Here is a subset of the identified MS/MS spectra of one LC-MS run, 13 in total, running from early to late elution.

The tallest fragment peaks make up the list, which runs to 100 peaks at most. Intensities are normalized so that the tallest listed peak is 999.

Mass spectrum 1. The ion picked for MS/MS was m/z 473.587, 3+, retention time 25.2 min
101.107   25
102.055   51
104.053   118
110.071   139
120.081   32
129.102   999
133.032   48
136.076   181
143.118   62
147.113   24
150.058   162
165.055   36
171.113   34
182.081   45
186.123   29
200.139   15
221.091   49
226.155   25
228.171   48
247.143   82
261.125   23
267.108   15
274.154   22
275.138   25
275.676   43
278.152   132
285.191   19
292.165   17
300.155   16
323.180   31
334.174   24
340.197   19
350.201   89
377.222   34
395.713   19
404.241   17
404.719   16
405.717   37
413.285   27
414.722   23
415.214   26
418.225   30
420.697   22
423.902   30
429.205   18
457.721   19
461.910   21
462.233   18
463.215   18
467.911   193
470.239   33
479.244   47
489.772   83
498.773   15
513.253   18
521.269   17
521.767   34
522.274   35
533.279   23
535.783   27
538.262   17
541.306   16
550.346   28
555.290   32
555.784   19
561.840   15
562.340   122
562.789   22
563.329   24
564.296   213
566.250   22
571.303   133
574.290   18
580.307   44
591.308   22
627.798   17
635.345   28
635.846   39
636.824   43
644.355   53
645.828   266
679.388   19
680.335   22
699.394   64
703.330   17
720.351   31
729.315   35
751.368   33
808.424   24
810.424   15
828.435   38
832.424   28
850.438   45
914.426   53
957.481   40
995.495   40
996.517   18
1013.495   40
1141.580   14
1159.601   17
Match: KYGIEEHGKVKM
Estimated confidence: very strong, 99%
Mods: none
Matched intensity: 58%
Specificity: one end was not made by the enzyme
Peak annotations:
  101.107 a1
  102.055 imm. E
  104.053 imm. M
  110.071 imm. H
  136.076 imm. Y
  143.118 int GI-CO
  150.058 y1
  171.113 int GI
  186.123 int GK
  221.091 int YG
  228.171 int KV
  261.125 y2-NH3
  267.108 int EH
  274.154 b2-H2O
  275.138 b2-NH3
  278.152 y2
  285.191 int GKV
  292.165 b2
  300.155 int GIE
  323.180 int HGK
  334.174 int YGI
  350.201 y6++
  377.222 y3
  405.717 y7-H2O++
  413.285 int GKVK
  414.722 y7++
  420.697 b7-NH3++
  429.205 b7++
  457.721 b8++
  463.215 int YGIE
  467.911 precursor-NH3+++
  470.239 y8-H2O++
  479.244 y8++
  513.253 b9-NH3++
  521.767 b9++
  535.783 y9++
  555.290 y10-H2O++
  555.784 y10-NH3++
  562.340 y5
  562.789 b10-NH3++
  564.296 y10++
  571.303 b10++
  574.290 b5-NH3
  591.308 b5
  635.345 b11++
  635.846 b11++ M+1
  636.824 y11-H2O++
  645.828 y11++
  699.394 y6
  703.330 b6-NH3
  720.351 b6
  810.424 y7-H2O
  828.435 y7
  914.426 b8
  957.481 y8
  1141.580 b10

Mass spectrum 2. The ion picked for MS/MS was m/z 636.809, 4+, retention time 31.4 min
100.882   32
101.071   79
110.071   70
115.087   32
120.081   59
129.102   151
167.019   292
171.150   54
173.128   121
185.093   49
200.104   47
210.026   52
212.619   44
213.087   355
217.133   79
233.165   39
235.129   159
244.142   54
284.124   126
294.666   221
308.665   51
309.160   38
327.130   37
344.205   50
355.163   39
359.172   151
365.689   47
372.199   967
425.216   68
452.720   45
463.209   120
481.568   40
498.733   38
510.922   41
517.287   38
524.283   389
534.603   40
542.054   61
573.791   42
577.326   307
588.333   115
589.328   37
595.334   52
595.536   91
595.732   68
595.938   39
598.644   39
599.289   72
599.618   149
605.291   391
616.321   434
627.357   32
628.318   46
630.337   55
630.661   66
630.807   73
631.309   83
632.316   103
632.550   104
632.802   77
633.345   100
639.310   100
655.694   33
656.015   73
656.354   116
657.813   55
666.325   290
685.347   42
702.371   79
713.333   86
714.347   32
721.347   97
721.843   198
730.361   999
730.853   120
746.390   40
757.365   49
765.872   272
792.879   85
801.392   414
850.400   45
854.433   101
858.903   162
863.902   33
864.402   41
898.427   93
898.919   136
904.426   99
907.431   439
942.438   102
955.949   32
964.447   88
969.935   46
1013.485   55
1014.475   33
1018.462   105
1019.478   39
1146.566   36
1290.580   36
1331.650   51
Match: RSQPFNPDAAQANKNHQDVRSY as its M+1 isotope
Estimated confidence: very strong, 99%
Mods: none
Matched intensity: 70%
Peak annotations:
  101.071 imm. Q
  110.071 imm. H
  120.081 imm. F
  185.093 int PD-CO
  200.104 int AQ
  213.087 int PD
  235.129 b4++
  244.142 b2
  284.124 int PDA
  308.665 b5++
  327.130 int NPD
  344.205 a3
  355.163 int PDAA
  359.172 int PFN
  365.689 b6++
  372.199 b3
  425.216 y3
  452.720 y7++
  463.209 b8-NH3++
  498.733 b9-NH3++
  510.922 y13+++
  524.283 y4
  534.603 y14+++
  573.791 y9++
  599.289 b5-NH3
  605.291 y16+++
  616.321 b5
  630.807 y10++
  631.309 y10++ M+1
  639.310 y5
  657.813 y11-NH3++
  666.325 y11++
  702.371 a6
  713.333 b6-NH3
  721.347 y12-H2O++
  721.843 y12-NH3++
  730.361 b6
  757.365 y13-NH3++
  765.872 y13++
  792.879 y14-NH3++
  801.392 y14++
  850.400 y15-NH3++
  858.903 y15++
  898.427 y16-H2O++
  898.919 y16-NH3++
  904.426 y7
  907.431 y16++
  942.438 b8
  955.949 y17-NH3++
  964.447 y17++
  1013.485 b9
  1018.462 y8
  1146.566 y9
  1331.650 y11

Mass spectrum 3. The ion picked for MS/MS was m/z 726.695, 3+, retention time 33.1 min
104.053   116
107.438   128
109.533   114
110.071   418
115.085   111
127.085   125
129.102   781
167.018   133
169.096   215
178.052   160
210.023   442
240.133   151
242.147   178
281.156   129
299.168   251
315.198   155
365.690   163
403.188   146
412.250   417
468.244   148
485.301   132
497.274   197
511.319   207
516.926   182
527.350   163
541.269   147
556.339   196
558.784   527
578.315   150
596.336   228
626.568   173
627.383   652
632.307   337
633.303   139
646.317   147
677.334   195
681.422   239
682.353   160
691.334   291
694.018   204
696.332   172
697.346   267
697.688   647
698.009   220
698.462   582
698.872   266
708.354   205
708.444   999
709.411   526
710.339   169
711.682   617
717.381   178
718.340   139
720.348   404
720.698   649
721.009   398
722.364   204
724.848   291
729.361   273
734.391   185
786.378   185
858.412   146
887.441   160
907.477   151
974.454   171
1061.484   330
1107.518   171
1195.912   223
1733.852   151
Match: TRRASQSSLESSTGPPC(+57.02)IRS as its M+1 isotope
Estimated confidence: strong, 90%
Mods: carbamidomethylation on C17
Matched intensity: 17%
Peak annotations:
  485.301 b4
  558.784 b10++
  632.307 y5
  682.353 b6-H2O
  696.332 b13++
  720.348 precursor-H2O+++
  724.848 b14++
  729.361 y6
  786.378 y7
  887.441 y8
  974.454 y9
  1061.484 y10

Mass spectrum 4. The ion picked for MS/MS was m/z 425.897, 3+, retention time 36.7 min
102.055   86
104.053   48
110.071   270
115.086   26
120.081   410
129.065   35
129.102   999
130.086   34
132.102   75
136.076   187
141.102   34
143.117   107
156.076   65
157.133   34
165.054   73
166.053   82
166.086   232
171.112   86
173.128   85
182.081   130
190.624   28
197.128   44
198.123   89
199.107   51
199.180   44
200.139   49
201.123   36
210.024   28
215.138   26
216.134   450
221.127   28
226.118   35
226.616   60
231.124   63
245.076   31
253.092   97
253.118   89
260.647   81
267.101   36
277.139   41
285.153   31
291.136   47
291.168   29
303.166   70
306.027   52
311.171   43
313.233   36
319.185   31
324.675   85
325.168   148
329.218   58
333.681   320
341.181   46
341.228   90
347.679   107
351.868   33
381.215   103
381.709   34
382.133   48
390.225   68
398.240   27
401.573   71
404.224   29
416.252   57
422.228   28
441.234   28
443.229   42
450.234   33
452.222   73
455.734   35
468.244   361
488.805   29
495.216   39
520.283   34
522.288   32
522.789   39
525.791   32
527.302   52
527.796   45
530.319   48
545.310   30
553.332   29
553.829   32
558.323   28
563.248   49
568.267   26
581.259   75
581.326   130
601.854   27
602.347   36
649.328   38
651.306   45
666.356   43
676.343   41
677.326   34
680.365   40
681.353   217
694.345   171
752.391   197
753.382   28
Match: AKHDELISKSF as its M+1 isotope
Estimated confidence: very strong, 99%
Mods: none
Matched intensity: 34%
Peak annotations:
  102.055 imm. E
  110.071 imm. H
  120.081 imm. F
  166.086 y1
  200.139 b2
  226.616 b4++
  253.118 y2
  285.153 int SKS-H2O
  291.136 b5++
  291.168 y5++
  303.166 int SKS
  319.185 b3-H2O
  329.218 int ISK
  347.679 b6++
  381.215 y3
  382.133 int HDE
  404.224 b7++
  416.252 int ISKS
  450.234 y4-H2O
  452.222 b4
  468.244 y4
  495.216 int HDEL
  563.248 b5-H2O
  581.259 b5
  581.326 y5
  666.356 a6
  676.343 b6-H2O
  677.326 b6-NH3
  694.345 b6

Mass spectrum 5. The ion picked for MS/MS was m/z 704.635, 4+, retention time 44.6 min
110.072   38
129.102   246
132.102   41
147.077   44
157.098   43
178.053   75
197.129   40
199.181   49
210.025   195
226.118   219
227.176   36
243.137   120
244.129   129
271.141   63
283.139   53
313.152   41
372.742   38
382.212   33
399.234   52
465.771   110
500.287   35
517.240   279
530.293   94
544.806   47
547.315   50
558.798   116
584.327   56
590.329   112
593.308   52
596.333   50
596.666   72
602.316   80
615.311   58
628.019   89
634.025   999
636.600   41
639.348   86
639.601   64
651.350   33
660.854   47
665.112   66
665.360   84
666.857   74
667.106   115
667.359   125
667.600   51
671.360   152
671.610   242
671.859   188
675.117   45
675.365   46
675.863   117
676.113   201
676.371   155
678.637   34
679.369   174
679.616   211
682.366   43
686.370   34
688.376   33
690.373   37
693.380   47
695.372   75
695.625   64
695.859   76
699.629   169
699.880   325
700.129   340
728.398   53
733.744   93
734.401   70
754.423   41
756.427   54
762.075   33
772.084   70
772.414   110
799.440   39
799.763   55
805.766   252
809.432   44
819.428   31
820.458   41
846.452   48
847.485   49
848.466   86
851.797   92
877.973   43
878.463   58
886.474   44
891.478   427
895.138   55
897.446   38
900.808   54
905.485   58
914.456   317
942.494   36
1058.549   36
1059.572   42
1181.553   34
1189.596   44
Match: VGNKTDLADKRQVSIEEGERKAKEL as its M+2 isotope
Estimated confidence: very strong, 99%
Mods: none
Matched intensity: 48%
Peak annotations:
  129.102 a2
  132.102 y1
  157.098 b2
  243.137 y2-H2O
  271.141 b3
  372.742 y6++
  382.212 b4-NH3
  399.234 b4
  465.771 y8++
  500.287 b5
  530.293 y9++
  615.311 b6
  634.025 y16+++
  636.600 y22++++
  651.350 y11++
  665.112 y23++++
  665.360 y23++++ M+1
  679.369 y24++++
  679.616 y24++++ M+1
  686.370 y12-NH3++
  699.629 precursor-H2O++++
  699.880 precursor-NH3++++
  700.129 precursor-NH3++++ M+1
  728.398 b7
  733.744 y19+++
  772.084 y20+++
  772.414 y20+++ M+1
  799.440 b8
  805.766 y21+++
  848.466 y22+++
  851.797 b23+++
  877.973 b16++
  886.474 y15++
  897.446 b9-NH3
  905.485 y24+++
  914.456 b9
  942.494 b17++
  1059.572 y9

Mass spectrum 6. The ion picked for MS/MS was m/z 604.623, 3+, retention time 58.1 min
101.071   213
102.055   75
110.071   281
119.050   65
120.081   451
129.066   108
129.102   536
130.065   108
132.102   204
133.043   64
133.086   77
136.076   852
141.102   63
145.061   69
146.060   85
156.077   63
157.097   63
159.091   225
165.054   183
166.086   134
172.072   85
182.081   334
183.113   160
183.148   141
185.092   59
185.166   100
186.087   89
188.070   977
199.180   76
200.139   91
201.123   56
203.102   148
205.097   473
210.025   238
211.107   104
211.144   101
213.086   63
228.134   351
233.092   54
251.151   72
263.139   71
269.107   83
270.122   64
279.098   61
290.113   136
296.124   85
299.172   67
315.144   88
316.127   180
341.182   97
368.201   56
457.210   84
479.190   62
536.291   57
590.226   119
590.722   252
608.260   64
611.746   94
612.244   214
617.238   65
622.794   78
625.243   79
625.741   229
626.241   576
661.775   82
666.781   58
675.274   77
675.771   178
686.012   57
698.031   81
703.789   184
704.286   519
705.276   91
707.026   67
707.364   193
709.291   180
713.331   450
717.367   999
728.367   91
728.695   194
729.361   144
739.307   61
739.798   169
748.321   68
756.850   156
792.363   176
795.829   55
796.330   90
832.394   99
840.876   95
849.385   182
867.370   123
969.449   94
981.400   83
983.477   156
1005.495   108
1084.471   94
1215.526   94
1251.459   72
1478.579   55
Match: INASPIMDHDPRNPAY as its M+1 isotope
Estimated confidence: very strong, 99%
Mods: none
Matched intensity: 31%
Peak annotations:
  110.071 imm. H
  136.076 imm. Y
  182.081 y1
  200.139 a2
  211.107 b2-NH3
  228.134 b2
  299.172 b3
  368.201 int PRN
  457.210 int PIMD
  536.291 int PRNPA
  608.260 y10++
  709.291 int PIMDHD
  713.331 y12++
  717.367 y6
  748.321 y13-NH3++
  756.850 y13++
  792.363 y14++
  832.394 y7
  840.876 y15-NH3++
  849.385 y15++
  969.449 y8
  1084.471 y9
  1215.526 y10

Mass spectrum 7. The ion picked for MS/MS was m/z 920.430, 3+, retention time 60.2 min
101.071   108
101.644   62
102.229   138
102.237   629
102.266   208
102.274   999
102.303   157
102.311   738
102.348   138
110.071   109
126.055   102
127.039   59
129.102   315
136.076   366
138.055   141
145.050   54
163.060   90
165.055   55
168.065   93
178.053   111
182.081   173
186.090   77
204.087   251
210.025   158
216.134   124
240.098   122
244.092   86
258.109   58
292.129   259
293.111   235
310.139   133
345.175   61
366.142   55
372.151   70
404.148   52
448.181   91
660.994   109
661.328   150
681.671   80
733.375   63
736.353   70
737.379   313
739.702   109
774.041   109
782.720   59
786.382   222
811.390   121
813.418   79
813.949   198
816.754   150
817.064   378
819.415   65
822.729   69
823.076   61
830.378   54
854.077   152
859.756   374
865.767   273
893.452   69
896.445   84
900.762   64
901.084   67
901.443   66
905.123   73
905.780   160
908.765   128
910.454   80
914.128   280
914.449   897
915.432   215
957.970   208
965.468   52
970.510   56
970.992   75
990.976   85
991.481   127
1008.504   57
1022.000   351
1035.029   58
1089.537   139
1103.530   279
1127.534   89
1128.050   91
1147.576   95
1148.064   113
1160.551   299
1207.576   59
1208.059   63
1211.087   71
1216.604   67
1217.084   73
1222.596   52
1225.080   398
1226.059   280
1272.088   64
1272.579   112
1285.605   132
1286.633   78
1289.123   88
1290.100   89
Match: SKEC(+57.02)PIDRSGRVADLTEQYNEQY as its M+1 isotope
Estimated confidence: very strong, 99%
Mods: carbamidomethylation on C4
Matched intensity: 24%
Peak annotations:
  101.071 imm. Q
  136.076 imm. Y
  182.081 y1
  216.134 b2
  292.129 y2-H2O
  293.111 y2-NH3
  310.139 y2
  345.175 b3
  372.151 int NEQ
  786.382 b14++
  830.378 b7
  893.452 b16++
  957.970 b17++
  1022.000 b18++
  1103.530 b19++
  1127.534 y19++
  1160.551 b20++
  1207.576 y20++
  1225.080 b21++
  1272.088 y21++
  1272.579 y21++ M+1
  1286.633 b11
  1289.123 b22++

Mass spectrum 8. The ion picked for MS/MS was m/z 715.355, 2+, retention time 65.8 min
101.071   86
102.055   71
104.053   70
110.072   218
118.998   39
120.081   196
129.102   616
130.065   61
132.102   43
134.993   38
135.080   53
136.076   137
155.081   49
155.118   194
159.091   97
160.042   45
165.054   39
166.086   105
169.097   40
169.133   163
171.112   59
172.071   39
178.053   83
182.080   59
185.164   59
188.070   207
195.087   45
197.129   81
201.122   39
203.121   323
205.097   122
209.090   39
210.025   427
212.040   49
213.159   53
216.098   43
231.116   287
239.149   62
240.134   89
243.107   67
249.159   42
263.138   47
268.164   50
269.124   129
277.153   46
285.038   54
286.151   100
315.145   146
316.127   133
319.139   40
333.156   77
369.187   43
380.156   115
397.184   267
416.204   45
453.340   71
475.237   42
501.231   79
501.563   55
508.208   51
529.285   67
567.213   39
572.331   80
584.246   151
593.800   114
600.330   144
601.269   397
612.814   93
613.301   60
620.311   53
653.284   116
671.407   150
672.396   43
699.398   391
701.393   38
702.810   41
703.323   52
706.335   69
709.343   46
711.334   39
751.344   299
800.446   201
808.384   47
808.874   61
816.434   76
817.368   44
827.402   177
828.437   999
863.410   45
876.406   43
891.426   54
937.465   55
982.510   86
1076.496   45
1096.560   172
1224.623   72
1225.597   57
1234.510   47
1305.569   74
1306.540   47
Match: VRC(+57.02)IAVEPGNQW as its M+1 isotope
Estimated confidence: very strong, 99%
Mods: carbamidomethylation on C3
Matched intensity: 39%
Peak annotations:
  101.071 imm. Q
  102.055 imm. E
  159.091 imm. W
  205.097 y1
  239.149 b2-NH3
  269.124 int PGN
  315.145 y2-H2O
  316.127 y2-NH3
  333.156 y2
  397.184 int PGNQ
  416.204 b3
  529.285 b4
  572.331 a5
  584.246 y5-NH3
  600.330 b5
  601.269 y5
  612.814 b11++
  671.407 a6
  699.398 b6
  706.335 precursor-NH3++
  800.446 a7
  828.437 b7
  982.510 b9
  1096.560 b10
  1224.623 b11

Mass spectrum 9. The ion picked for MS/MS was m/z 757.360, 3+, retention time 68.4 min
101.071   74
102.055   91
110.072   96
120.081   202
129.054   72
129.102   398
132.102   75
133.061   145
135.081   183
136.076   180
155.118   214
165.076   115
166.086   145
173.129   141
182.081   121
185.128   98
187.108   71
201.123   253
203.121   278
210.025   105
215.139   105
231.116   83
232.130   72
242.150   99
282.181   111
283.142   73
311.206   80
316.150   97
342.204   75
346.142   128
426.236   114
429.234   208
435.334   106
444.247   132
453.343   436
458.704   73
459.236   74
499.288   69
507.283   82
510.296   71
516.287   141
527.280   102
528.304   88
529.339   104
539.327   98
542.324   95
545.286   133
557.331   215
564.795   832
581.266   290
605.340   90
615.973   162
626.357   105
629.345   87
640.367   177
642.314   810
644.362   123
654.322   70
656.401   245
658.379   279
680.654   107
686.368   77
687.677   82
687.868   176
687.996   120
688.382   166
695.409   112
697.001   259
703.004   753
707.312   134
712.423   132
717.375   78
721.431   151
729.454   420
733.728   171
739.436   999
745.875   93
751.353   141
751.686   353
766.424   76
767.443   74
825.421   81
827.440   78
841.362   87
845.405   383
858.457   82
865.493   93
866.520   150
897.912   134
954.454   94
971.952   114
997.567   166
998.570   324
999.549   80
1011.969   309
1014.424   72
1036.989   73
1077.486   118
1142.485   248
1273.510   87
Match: VMDILRERDQGGFGDRNEY
Estimated confidence: very strong, 99%
Mods: none
Matched intensity: 34%
Specificity: one end was not made by the enzyme
Peak annotations:
  101.071 imm. Q
  102.055 imm. E
  120.081 imm. F
  136.076 imm. Y
  182.081 y1
  203.121 a2
  231.116 b2
  342.204 int DIL
  346.142 b3
  429.234 b7++
  507.283 b8++
  564.795 b9++
  581.266 y4
  642.314 y16+++
  680.654 y17+++
  707.312 y12++
  751.353 precursor-H2O+++
  751.686 precursor-NH3+++
  841.362 y14-NH3++
  845.405 b15++
  897.912 y15-NH3++
  954.454 y16-NH3++
  971.952 b17-NH3++
  1011.969 y17-NH3++
  1014.424 y9
  1077.486 y18-NH3++
  1142.485 y10

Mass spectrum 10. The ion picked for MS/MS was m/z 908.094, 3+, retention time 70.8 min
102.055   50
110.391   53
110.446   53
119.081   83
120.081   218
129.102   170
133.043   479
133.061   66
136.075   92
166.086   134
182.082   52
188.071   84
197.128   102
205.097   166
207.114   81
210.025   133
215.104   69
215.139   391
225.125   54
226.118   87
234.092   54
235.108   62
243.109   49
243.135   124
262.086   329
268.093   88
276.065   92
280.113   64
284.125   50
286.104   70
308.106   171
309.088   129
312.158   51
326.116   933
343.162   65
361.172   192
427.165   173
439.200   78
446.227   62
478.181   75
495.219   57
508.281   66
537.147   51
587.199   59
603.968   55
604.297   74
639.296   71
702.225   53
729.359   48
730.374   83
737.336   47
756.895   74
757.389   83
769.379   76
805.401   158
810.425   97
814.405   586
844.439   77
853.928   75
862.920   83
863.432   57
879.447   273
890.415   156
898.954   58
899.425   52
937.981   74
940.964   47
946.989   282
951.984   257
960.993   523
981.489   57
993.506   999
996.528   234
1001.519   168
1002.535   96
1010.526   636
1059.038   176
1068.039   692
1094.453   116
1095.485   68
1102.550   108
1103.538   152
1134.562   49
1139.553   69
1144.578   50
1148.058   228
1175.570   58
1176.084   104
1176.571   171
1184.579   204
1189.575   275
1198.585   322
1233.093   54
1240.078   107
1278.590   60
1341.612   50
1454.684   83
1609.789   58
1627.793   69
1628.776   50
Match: ELSADGRPVTTQTRDPPVVDC(+57.02)TC(+57.02)F as its M+1 isotope
Estimated confidence: very strong, 99%
Mods: carbamidomethylation on C21 and carbamidomethylation on C23
Matched intensity: 57%
Peak annotations:
  102.055 a1
  120.081 imm. F
  133.043 imm. C(cam)
  166.086 y1
  197.128 int PV
  215.104 int VD
  215.139 a2
  225.125 b2-H2O
  234.092 int C(+57.02)T-CO
  243.135 b2
  262.086 int C(+57.02)T
  276.065 int DC(+57.02)
  308.106 y2-H2O
  312.158 b3-H2O
  326.116 y2
  427.165 y3
  537.147 int DC(+57.02)TC(+57.02)
  587.199 y4
  702.225 y5
  729.359 b7
  756.895 b14++
  805.401 b15-H2O++
  814.405 b15++
  853.928 b16-H2O++
  862.920 b16++
  951.984 b18-H2O++
  960.993 b18++
  1001.519 b19-H2O++
  1010.526 b19++
  1059.038 b20-H2O++
  1068.039 b20++
  1094.453 y9
  1103.538 y19++
  1139.553 b21-NH3++
  1148.058 b21++
  1189.575 b22-H2O++
  1198.585 b22++
  1240.078 y22++
  1278.590 b23++
  1609.789 b15-H2O
  1627.793 b15

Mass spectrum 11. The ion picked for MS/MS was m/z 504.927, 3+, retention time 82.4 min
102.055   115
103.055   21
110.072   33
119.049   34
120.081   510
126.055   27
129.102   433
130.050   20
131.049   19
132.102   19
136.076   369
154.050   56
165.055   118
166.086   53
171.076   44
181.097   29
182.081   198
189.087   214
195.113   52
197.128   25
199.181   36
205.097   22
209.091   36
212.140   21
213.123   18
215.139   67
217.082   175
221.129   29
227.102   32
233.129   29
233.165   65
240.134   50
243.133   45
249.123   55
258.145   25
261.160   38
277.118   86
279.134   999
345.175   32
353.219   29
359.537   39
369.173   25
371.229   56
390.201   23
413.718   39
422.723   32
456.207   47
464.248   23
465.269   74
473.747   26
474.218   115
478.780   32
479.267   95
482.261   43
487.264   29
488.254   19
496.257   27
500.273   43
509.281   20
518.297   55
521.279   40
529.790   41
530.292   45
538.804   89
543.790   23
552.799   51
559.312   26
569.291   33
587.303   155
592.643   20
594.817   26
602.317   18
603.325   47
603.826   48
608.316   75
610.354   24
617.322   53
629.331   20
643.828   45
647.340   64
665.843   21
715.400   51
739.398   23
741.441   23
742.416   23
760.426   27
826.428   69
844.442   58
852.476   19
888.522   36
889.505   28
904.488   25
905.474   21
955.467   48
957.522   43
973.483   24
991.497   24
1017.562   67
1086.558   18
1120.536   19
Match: SEKELKELFEPY as its M+1 isotope
Estimated confidence: very strong, 99%
Mods: none
Matched intensity: 64%
Peak annotations:
  102.055 imm. E
  120.081 imm. F
  136.076 imm. Y
  182.081 y1
  189.087 a2
  209.091 int EP-H2O
  215.139 int EL-CO
  217.082 b2
  227.102 int EP
  233.165 int LF-CO
  240.134 int EK-H2O
  243.133 int EL
  249.123 int FE-CO
  258.145 int EK
  261.160 int LF
  277.118 int FE
  279.134 y2
  345.175 b3
  353.219 int KEL-H2O
  371.229 int KEL
  390.201 int ELF
  413.718 b7-H2O++
  422.723 b7++
  456.207 b4-H2O
  474.218 b4
  479.267 b8++
  500.273 int EKEL
  518.297 int KELF
  543.790 b9-H2O++
  552.799 b9++
  559.312 a5
  569.291 b5-H2O
  587.303 b5
  608.316 b10-H2O++
  617.322 b10++
  665.843 b11++
  715.400 b6
  826.428 b7-H2O
  844.442 b7
  957.522 b8

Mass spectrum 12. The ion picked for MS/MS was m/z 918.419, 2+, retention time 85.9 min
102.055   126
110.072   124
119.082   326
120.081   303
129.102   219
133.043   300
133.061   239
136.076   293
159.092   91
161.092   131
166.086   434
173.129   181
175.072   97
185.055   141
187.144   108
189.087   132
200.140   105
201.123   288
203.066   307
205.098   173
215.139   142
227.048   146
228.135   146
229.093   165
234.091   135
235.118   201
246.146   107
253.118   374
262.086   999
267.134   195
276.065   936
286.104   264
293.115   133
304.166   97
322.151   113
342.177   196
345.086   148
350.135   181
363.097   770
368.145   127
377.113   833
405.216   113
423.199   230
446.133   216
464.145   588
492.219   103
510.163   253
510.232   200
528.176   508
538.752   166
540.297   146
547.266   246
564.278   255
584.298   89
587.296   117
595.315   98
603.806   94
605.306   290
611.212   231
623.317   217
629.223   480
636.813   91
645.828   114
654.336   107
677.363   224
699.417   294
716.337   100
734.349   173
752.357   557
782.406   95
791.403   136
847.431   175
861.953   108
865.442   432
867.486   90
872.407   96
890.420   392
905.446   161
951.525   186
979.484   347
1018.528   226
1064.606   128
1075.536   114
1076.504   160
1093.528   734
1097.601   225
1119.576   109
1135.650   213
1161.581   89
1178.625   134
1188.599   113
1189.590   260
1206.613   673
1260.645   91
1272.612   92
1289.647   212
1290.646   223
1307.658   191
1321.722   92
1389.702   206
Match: STPHSIEINNITC(+57.02)DSF as its M+1 isotope
Estimated confidence: very strong, 99%
Mods: carbamidomethylation on C13
Matched intensity: 72%
Peak annotations:
  102.055 imm. E
  110.072 imm. H
  120.081 imm. F
  133.043 imm. C(cam)
  161.092 a2
  166.086 y1
  173.129 int SI-CO
  175.072 int DS-CO
  185.055 int DS-H2O
  187.144 int IT-CO
  189.087 b2
  200.140 int IN-CO
  201.123 int SI
  203.066 int DS
  215.139 int IT
  228.135 int IN
  229.093 int NN
  234.091 int TC(+57.02)-CO
  235.118 int PH
  253.118 y2
  262.086 int TC(+57.02)
  276.065 int C(+57.02)D
  322.151 int PHS
  342.177 int INN
  345.086 int C(+57.02)DS-H2O
  350.135 y3-H2O
  363.097 int C(+57.02)DS
  368.145 y3
  377.113 int TC(+57.02)D
  423.199 b4
  464.145 int TC(+57.02)DS
  492.219 b5-H2O
  510.163 y4-H2O
  510.232 b5
  528.176 y4
  538.752 b10-NH3++
  547.266 b10++
  564.278 int PHSIE
  603.806 b11++
  605.306 b6-H2O
  611.212 y5-H2O
  623.317 b6
  629.223 y5
  654.336 b12++
  677.363 int PHSIEI
  734.349 b13++
  752.357 b7
  847.431 b8-H2O
  865.442 b8
  979.484 b9
  1076.504 b10-NH3
  1093.528 b10
  1188.599 b11-H2O
  1189.590 b11-NH3
  1206.613 b11
  1289.647 b12-H2O
  1290.646 b12-H2O M+1
  1307.658 b12

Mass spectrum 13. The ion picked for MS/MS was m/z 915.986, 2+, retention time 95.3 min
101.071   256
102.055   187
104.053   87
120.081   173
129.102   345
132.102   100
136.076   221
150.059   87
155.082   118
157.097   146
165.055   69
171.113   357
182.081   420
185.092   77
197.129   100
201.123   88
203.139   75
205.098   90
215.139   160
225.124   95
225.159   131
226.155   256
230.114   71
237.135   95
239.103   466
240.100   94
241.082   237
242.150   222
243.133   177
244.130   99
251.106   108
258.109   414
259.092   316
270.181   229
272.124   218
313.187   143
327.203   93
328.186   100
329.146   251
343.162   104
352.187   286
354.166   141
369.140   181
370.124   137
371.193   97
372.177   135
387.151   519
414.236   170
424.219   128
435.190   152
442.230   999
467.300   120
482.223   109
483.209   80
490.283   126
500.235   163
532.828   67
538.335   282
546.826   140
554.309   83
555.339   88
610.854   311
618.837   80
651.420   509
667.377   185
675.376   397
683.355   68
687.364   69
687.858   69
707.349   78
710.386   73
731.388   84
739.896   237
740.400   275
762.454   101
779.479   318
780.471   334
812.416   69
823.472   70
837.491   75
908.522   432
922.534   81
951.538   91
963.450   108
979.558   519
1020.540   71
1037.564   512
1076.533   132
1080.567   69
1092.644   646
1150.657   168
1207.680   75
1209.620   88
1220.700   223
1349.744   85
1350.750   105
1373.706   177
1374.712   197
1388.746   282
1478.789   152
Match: LGVGDPKIGAAIQEELGY as its M+1 isotope
Estimated confidence: very strong, 99%
Mods: none
Matched intensity: 56%
Peak annotations:
  101.071 imm. Q
  102.055 imm. E
  136.076 imm. Y
  171.113 b2
  182.081 y1
  239.103 y2
  242.150 int IGA
  270.181 b3
  272.124 int VGD
  313.187 int AIQ
  327.203 b4
  329.146 int GVGD
  352.187 y3
  354.166 int EEL-H2O
  369.140 int QEE-H2O
  371.193 int IQE
  372.177 int EEL
  387.151 int QEE
  414.236 a5
  424.219 b5-H2O
  442.230 b5
  467.300 int PKIGA
  490.283 b11++
  500.235 int IQEE
  538.335 int PKIGAA
  546.826 b12++
  610.854 b13++
  667.377 b7
  675.376 b14++
  731.388 b15-NH3++
  739.896 b15++
  740.400 b15++ M+1
  762.454 b8-H2O
  837.491 b9
  908.522 b10
  979.558 b11
  1092.644 b12
  1220.700 b13
  1349.744 b14
  1350.750 b14 M+1
  1388.746 y13
  1478.789 b15

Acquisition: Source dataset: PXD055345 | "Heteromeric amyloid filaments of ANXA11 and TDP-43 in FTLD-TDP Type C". organism=Homo sapiens. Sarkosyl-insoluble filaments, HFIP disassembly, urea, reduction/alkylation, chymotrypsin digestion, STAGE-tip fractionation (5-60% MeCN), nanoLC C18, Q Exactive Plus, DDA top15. Experimental condition: material: prefrontal cortex, sarkosyl-insoluble filament extract; clinical group: FTLD-TDP type C; extract: sarkosyl-insoluble, chymotrypsin digest; fraction: 3. Digest: chymotrypsin. Instrument = Q Exactive Plus; fragmentation = HCD.